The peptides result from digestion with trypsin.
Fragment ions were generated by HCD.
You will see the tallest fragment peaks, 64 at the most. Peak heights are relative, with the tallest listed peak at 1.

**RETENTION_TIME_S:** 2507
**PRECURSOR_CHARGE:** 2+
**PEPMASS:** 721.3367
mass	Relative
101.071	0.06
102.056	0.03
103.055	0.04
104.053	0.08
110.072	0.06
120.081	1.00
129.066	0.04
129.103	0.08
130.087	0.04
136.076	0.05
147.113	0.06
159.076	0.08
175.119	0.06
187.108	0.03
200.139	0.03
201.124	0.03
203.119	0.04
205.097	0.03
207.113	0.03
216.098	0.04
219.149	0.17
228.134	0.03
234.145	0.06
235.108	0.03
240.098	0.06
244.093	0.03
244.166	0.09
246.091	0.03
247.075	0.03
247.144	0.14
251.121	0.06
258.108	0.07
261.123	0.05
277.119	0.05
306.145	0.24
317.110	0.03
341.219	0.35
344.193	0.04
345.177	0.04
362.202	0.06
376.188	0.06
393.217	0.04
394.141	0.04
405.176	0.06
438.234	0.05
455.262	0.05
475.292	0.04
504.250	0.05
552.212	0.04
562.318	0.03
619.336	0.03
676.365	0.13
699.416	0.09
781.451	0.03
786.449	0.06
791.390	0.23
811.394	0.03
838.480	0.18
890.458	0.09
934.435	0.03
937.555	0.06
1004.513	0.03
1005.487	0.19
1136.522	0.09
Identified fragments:
y1 +K	147.113
y2 +S	234.145
y3 +Q	362.202
y4 +L	475.292
y5 +S	562.318
y6 +G	619.336
y7 +G	676.365
y8 +D	791.390
y9 +V	890.458
y10 +D	1005.487
y11 +M	1136.522
b2 +TG	159.076
b3 +F	306.145
b5 +MD	552.212
y1-H2O	129.103
y1-NH3	130.087
y3-H2O	344.193
y3-NH3	345.177
int SL	201.124
int GF	205.097
int QS	216.098
int MD	247.075
int DGGS	317.110
int FMD	394.141
Q immonium	101.071
M immonium	104.053
F immonium	120.081
Suggested sequence: TGFMDVDGGSLQSK (firm, 99%)
Modifications: none | Molecular formula: C60H96N16O23S | Theoretical neutral mass: 1440.6555 Da | Share of listed intensity explained: 55% | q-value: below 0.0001 | Residues the ladder does not order: T1-G2
Apparently also in the isolation window: VFEQVGGGLVNPPK, charge 2, m/z 720.90; its peaks: y2 244.166, b2 247.144, y3 341.219, b3 376.188, y4 455.262, y9 838.480